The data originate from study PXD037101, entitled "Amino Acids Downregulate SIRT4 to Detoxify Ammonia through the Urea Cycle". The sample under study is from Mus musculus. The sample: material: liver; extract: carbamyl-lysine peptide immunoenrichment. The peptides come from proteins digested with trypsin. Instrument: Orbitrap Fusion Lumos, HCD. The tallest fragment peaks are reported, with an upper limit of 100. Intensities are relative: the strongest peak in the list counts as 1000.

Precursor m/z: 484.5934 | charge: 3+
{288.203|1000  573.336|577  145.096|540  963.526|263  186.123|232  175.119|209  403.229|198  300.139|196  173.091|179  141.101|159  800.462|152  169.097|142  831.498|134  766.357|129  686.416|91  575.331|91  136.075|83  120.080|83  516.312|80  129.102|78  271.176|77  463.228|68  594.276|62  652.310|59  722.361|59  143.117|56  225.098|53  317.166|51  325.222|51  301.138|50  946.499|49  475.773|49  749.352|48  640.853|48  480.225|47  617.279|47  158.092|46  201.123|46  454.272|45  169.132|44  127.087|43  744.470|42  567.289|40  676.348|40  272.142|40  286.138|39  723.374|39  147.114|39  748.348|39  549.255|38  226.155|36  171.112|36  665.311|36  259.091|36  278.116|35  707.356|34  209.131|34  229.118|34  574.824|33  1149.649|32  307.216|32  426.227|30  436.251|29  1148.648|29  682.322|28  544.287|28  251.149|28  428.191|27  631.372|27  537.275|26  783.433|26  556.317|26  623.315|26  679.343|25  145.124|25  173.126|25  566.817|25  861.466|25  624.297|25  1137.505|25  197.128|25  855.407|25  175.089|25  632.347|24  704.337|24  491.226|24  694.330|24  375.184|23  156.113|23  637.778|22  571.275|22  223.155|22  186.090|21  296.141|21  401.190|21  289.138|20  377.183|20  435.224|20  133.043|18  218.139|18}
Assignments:
175.119 y_1
288.203 y_2
403.229 y_3
516.312 y_4
573.336 y_5
686.416 y_6
800.462 y_7
963.526 y_8
1148.648 y_9
574.824 y_9^2
173.091 b_2
652.310 b_5
766.357 b_6
158.092 y_1-NH3
271.176 y_2-NH3
783.433 y_7-NH3
946.499 y_8-NH3
748.348 b_6-H2O
145.096 a_2
143.117 int(LG-CO)
171.112 int(LG)
201.123 int(LD-CO)
229.118 int(LD)
286.138 int(GLD)
317.166 int(MK(+57.02))
463.228 int(K(+57.02)YN)
480.225 int(MK(+57.02)Y)
136.075 Imm-Y
1149.649 y_9 iso1
Peptide matches:
  TAMK(+57.02)YNLGLDLR	0.90
Modifications: carbamidomethylation on K4
Molecular formula: C63H106N18O19S
Precursor error: -1.3 ppm
Observed mass: 1450.758 Da
Residues whose order the peaks leave open: T1-A2